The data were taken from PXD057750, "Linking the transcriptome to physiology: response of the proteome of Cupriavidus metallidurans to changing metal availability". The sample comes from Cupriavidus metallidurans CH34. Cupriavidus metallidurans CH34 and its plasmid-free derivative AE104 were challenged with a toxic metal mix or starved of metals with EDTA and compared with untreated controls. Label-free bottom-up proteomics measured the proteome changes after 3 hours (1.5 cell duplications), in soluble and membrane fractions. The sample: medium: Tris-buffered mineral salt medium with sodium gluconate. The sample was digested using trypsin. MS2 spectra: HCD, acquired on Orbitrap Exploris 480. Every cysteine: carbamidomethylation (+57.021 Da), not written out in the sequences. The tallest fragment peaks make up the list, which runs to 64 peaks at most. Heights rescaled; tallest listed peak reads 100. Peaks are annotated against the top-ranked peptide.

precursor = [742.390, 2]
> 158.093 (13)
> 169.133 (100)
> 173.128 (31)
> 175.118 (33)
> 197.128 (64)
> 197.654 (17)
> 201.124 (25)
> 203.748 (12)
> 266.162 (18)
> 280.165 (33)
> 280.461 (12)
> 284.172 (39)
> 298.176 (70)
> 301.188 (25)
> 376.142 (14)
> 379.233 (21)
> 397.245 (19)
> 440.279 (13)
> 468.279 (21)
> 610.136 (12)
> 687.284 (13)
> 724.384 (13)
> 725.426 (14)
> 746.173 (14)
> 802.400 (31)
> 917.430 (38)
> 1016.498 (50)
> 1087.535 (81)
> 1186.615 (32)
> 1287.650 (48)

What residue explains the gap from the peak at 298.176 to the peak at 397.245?
The spacing of 99.069 matches valine (V), whose residue mass is 99.068.

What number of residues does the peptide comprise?
Length: 15 residues.

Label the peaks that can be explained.
a2 at 169.133, y11 at 1087.535, b3 at 298.176, b2 at 197.128, y10 at 1016.498, y13 at 1287.650, y2 at 284.172, y9 at 917.430, b3-18 at 280.165, y12 at 1186.615, VT-28 internal at 173.128, y8 at 802.400, VT internal at 201.124, b5 at 468.279, b4-18 at 379.233, b4 at 397.245, y2-18 at 266.162

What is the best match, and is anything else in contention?
PVTVAVDSSGTSVHK (confidence 99%)

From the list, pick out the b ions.
b2, b3, b4 and b5.

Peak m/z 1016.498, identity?
That's y10 at m/z 1016.498, in other words the last 10 residues (VDSSGTSVHK), charge 1+.

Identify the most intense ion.
At m/z 169.133: a2, corresponding to the first 2 residues (PV), charge 1+, minus CO.